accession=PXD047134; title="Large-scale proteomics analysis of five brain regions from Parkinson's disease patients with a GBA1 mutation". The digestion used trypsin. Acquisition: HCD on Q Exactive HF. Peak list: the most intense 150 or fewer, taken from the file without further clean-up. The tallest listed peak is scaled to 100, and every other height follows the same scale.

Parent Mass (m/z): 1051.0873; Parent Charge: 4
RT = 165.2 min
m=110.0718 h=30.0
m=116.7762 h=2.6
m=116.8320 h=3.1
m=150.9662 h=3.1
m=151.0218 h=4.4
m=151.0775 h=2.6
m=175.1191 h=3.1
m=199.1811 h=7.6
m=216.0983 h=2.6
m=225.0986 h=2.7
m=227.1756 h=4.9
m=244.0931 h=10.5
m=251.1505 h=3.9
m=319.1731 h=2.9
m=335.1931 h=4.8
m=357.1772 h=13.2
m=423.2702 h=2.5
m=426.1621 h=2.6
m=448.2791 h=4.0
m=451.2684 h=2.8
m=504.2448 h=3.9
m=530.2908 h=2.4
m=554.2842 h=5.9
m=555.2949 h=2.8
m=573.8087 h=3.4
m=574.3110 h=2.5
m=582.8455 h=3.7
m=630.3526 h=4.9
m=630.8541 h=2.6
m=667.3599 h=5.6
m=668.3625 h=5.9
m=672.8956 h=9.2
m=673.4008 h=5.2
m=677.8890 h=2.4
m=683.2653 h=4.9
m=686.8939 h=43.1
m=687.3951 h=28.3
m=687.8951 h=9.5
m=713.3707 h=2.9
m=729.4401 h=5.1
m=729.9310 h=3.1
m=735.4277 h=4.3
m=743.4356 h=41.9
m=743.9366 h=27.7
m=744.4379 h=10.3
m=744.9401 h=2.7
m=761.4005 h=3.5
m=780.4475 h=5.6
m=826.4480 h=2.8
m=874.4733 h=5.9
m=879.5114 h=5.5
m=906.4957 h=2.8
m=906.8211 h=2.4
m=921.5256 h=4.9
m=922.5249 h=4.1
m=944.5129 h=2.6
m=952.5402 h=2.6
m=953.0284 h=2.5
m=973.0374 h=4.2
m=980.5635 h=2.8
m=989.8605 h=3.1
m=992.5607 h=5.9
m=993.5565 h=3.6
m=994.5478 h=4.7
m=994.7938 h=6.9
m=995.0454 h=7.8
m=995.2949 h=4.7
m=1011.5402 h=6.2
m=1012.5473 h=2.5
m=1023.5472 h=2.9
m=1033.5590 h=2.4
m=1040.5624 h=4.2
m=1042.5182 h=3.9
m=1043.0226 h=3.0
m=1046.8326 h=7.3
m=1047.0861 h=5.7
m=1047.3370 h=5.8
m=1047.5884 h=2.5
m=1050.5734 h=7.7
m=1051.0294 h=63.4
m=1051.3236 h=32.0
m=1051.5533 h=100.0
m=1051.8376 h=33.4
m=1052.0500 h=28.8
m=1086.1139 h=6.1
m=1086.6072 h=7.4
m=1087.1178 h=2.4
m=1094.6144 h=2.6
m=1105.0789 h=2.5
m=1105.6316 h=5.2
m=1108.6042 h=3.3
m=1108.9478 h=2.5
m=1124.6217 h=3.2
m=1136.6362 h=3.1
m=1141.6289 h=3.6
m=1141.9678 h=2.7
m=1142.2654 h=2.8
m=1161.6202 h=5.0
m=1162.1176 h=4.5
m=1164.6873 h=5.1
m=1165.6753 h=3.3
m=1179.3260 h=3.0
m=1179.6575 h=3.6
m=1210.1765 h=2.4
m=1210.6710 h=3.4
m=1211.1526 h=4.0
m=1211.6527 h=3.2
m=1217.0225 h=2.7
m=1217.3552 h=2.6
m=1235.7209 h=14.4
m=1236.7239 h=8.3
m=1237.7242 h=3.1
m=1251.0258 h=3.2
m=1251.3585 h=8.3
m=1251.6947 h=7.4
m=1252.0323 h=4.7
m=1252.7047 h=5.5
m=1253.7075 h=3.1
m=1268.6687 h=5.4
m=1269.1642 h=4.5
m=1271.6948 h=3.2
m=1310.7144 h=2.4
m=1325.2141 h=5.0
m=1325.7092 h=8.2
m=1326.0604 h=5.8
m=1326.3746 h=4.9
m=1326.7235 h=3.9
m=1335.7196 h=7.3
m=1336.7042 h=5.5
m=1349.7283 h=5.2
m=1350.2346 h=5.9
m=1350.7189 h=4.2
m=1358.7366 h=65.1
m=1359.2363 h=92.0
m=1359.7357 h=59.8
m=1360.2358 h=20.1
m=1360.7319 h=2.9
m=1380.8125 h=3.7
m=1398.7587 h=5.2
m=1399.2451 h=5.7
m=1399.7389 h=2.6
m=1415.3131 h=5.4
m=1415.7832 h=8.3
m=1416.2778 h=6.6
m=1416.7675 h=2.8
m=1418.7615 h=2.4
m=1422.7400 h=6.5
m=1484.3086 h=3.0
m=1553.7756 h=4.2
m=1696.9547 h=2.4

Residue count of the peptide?
The peptide has 40 residues.

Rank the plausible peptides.
LLSHCLLVTLAAHLPAEFTPAVHASLDKFLASVSTVLTSK (99%)

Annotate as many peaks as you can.
110.0718: Imm-H
199.1811: a2
225.0986: int SH
227.1756: b2
251.1505: int HL
335.1931: y3
423.2702: a4
448.2791: y4
451.2684: b4
554.2842: b5
582.8455: b11^2
667.3599: b6
677.8890: b13-H2O^2
686.8939: b13^2
687.3951: b13^2 13C
687.8951: b13^2 13C2
735.4277: y7
743.4356: b14^2
743.9366: b14^2 13C
744.4379: b14^2 13C2
744.9401: b14^2 13C3
780.4475: b7
879.5114: b8
921.5256: y9
922.5249: y9 13C
952.5402: y18^2
980.5635: b9
992.5607: y10
993.5565: y10 13C
994.5478: y38^4
994.7938: y38^4 13C
995.0454: y38^4 13C2
995.2949: y38^4 13C3
1046.8326: p-NH3^4
1047.0861: p-NH3^4 13C
1047.3370: p-NH3^4 13C2
1047.5884: p-NH3^4 13C3
1086.1139: y21^2
1086.6072: y21^2 13C
1087.1178: y21^2 13C2
1136.6362: y22^2
1164.6873: b11
1210.1765: y23^2
1210.6710: y23^2 13C
1235.7209: b12
1236.7239: b12 13C
1237.7242: b12 13C2
1251.0258: y36^3
1251.3585: y36^3 13C
1251.6947: y36^3 13C2
1252.0323: y36^3 13C3
1349.7283: y26-H2O^2
1350.2346: y26-H2O^2 13C
1358.7366: y26^2
1359.2363: y26^2 13C
1359.7357: y26^2 13C2
1360.2358: y26^2 13C3
1380.8125: y13